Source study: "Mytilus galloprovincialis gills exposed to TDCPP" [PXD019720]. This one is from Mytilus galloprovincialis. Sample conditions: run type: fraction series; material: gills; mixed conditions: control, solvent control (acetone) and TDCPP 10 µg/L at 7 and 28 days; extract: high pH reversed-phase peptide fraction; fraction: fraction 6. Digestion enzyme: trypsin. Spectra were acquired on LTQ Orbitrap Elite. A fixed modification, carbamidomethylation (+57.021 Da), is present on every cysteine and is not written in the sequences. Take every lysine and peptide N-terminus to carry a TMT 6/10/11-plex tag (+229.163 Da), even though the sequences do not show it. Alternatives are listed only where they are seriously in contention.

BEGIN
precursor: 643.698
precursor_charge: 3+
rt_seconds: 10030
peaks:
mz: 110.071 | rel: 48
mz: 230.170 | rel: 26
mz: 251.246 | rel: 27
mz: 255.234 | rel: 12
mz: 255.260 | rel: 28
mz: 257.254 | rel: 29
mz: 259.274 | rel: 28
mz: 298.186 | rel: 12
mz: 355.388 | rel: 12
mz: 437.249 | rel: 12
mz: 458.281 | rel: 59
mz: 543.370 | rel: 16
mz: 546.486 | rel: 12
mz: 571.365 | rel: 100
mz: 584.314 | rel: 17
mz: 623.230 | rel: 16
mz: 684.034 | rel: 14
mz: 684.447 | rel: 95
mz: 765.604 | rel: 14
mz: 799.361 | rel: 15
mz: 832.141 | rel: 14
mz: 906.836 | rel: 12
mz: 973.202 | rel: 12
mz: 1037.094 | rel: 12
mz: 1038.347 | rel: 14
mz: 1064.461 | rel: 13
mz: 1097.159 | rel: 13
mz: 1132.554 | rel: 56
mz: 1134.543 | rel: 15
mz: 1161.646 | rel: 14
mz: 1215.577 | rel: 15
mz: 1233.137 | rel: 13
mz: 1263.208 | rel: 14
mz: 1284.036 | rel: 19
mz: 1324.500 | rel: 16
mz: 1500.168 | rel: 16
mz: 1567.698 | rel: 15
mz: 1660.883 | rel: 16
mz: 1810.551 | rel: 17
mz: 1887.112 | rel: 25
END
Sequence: LDLIIPGEQHFYVR, probability 90%
Mods: only the fixed ones
Formula: C88[13C]4H142N21[15N]O23
Cleavages seen: 6 of 13
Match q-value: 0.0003
Protein: Pleckstrin homology domain containing family A member 8 (MGAL_10B001001, A0A8B6HG24)
Residues: 169-182
Measured neutral mass: 1928.072 Da
Order taken from the database: L1-D2, P6-H10, Y12-R14
Explained peaks: y3 = 437.249 | y4 = 584.314 | y9 = 1132.554 | b2 = 458.281 | b3 = 571.365 | b4 = 684.447 | a3 = 543.370 | immonium H = 110.071 | intact tag = 230.170